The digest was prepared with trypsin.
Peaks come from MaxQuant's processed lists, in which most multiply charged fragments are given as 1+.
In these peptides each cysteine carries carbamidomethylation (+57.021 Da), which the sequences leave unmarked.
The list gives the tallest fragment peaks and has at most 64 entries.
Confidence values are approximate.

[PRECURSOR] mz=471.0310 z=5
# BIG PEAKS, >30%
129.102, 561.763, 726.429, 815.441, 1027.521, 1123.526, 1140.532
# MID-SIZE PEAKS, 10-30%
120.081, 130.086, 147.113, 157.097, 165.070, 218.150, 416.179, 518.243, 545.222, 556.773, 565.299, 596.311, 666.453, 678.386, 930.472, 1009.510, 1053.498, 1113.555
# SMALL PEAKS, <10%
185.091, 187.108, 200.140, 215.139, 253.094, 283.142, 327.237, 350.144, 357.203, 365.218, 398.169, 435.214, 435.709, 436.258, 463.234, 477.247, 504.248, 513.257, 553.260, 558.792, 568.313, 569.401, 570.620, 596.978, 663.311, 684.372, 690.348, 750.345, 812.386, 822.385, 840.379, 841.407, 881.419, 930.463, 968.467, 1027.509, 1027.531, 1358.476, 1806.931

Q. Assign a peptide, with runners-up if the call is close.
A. N[+0.9840]GKDEPARPSSPSPDHIEAFAK, 95%

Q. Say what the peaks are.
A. {"120.081": "immonium F", "129.102": "y1-H2O", "130.086": "y1-NH3", "147.113": "y1", "157.097": "int. PS-CO", "185.091": "int. PS", "200.140": "y2-H2O", "218.150": "y2", "253.094": "int. DH", "283.142": "b3-H2O", "350.144": "int. PDH", "365.218": "y3", "398.169": "b4-H2O", "416.179": "b4", "435.214": "b8^2", "436.258": "y4", "463.234": "int. PDHI", "518.243": "b10-H2O^2", "545.222": "b5", "553.260": "int. PSSPSP", "561.763": "b11-H2O^2", "565.299": "y5", "570.620": "y16^3", "663.311": "int. PDHIEA", "678.386": "y6", "815.441": "y7", "930.472": "y8", "1009.510": "y9-H2O", "1027.521": "y9", "1053.498": "b10", "1140.532": "b11", "1806.931": "y17"}